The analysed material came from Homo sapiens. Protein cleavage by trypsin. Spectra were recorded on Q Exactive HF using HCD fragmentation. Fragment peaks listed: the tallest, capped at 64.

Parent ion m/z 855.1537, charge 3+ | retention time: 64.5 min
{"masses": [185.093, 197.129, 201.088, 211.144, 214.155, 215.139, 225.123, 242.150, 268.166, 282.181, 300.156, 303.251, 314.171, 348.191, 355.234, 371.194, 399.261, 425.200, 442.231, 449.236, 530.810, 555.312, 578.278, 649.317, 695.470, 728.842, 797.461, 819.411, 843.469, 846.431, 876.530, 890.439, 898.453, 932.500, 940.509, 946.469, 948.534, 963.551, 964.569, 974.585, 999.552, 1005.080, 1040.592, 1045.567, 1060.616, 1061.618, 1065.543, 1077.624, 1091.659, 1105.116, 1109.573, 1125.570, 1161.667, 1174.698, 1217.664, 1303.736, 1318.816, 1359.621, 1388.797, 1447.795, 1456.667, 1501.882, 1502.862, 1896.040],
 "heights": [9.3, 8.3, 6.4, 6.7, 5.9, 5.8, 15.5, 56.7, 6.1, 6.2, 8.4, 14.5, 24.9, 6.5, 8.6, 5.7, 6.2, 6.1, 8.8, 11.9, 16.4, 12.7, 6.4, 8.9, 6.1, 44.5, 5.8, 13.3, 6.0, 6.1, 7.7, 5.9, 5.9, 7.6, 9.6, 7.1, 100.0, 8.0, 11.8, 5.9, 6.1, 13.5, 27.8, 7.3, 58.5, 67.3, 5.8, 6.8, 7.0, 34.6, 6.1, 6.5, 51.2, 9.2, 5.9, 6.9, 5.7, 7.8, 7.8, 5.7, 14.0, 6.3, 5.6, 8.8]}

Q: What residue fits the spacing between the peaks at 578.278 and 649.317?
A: Subtraction gives 71.039, which matches the residue mass of alanine (A) (71.037).

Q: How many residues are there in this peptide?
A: The peptide is 25 residues long.

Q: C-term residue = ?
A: Lysine (K).

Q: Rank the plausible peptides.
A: {"IQIEAIPLALQGRDIIGLAETGSGK": "99%"}

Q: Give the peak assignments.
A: 348.19 (y(4)), 449.24 (y(5) +T), 225.12 (y(5)++), 578.28 (y(6) +E), 649.32 (y(7) +A), 819.41 (y(9) +GL), 932.50 (y(10) +I), 843.47 (y(17)++), 1896.04 (y(19) +PL), 948.53 (y(19)++), 1005.08 (y(20)++ +I), 1040.59 (y(21)++ +A), 1105.12 (y(22)++ +E), 1161.67 (y(23)++ +I), 242.15 (b(2) +IQ), 355.23 (b(3) +I), 555.31 (b(5) +EA), 214.16 (a(2)), 201.09 (int EA), 211.14 (int IP), 282.18 (int AIP), 314.17 (int IEA), 371.19 (int QIE), 442.23 (int QIEA)